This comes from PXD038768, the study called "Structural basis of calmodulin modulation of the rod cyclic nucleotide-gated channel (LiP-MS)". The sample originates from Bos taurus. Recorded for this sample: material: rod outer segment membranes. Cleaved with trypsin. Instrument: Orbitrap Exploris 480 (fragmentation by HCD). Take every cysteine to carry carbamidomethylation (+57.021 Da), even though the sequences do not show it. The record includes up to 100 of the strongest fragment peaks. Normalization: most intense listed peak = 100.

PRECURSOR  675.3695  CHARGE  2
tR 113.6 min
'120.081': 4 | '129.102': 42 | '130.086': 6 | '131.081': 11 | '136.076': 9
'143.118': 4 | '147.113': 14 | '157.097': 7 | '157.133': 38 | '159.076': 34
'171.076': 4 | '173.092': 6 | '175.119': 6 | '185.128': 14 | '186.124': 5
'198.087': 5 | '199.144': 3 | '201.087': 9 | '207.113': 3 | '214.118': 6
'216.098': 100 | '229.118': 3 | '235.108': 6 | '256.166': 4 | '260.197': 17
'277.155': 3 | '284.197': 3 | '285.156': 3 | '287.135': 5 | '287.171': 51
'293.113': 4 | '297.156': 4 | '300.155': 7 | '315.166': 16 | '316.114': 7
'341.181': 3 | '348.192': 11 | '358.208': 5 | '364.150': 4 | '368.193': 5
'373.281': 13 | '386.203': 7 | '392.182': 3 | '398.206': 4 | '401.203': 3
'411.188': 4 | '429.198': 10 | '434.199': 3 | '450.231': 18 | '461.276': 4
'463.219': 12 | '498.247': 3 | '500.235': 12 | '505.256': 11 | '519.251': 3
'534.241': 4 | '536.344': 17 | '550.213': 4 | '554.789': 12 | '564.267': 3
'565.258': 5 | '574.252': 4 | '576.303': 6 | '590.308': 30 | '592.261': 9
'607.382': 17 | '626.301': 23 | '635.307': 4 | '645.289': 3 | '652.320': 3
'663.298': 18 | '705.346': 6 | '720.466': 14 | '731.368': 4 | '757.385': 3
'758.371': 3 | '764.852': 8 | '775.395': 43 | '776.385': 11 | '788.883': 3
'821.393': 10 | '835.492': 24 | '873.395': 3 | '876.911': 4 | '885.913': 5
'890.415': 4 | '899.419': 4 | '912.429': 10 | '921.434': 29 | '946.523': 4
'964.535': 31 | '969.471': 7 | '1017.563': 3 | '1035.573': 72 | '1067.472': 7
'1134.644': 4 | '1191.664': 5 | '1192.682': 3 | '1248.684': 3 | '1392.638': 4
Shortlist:
1) TGGVAEDIAYILK, 0.99
Mods: none
Chemical formula: C61H100N14O20
Monoisotopic mass: 1348.7238 Da
Precursor mass error: +0.5 ppm
Share of listed intensity explained: 54%
Backbone bonds with an ion: 12 of 12
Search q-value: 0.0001
Precursor neutral mass: 1348.724 Da
Order not shown by the fragments: none
Peak labels: 147.113 -> y1; 260.197 -> y2; 373.281 -> y3; 536.344 -> y4; 607.382 -> y5; 720.466 -> y6; 835.492 -> y7; 964.535 -> y8; 1035.573 -> y9; 1134.644 -> y10; 1191.664 -> y11; 1248.684 -> y12; 159.076 -> b2; 216.098 -> b3; 315.166 -> b4; 386.203 -> b5; 129.102 -> y1-H2O; 130.086 -> y1-NH3; 946.523 -> y8-H2O; 1017.563 -> y9-H2O; 198.087 -> b3-H2O; 297.156 -> b4-H2O; 368.193 -> b5-H2O; 131.081 -> a2; 287.171 -> a4; 358.208 -> a5; 214.118 -> int GGV; 285.156 -> int GGVA; 300.155 -> int VAE; 316.114 -> int AED; 348.192 -> int IAY; 429.198 -> int AEDI; 461.276 -> int IAYI; 463.219 -> int DIAY; 136.076 -> imm Y